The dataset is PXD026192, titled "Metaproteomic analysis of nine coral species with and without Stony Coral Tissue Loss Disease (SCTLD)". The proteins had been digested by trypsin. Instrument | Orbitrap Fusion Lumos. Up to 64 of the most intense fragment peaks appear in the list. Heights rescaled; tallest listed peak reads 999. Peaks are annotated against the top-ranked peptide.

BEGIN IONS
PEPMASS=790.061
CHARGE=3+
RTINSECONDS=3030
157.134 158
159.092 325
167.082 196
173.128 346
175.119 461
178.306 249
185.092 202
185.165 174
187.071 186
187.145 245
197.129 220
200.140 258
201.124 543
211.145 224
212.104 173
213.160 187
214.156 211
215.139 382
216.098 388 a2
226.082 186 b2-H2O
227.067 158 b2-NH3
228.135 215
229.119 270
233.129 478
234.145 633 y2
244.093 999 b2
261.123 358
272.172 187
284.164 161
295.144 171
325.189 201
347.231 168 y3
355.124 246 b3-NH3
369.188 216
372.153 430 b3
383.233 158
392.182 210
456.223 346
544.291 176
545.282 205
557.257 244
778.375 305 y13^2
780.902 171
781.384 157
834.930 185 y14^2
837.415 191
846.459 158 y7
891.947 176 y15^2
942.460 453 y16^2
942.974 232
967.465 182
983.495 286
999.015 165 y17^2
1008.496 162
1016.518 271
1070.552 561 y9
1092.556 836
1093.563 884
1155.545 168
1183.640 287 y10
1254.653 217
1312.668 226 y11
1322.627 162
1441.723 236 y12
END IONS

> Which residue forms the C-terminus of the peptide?
K, that is, lysine.

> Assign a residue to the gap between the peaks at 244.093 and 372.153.
The spacing comes out at 128.060. That corresponds to glutamine (Q), residue mass 128.059.

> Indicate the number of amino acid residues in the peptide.
A total of 20 residues.

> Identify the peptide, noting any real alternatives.
1. DQQLTNLNEEISHQEELISK (0.99)

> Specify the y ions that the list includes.
y2, y3, y7, y9, y10, y11, y12, y13, y14, y15, y16 and y17.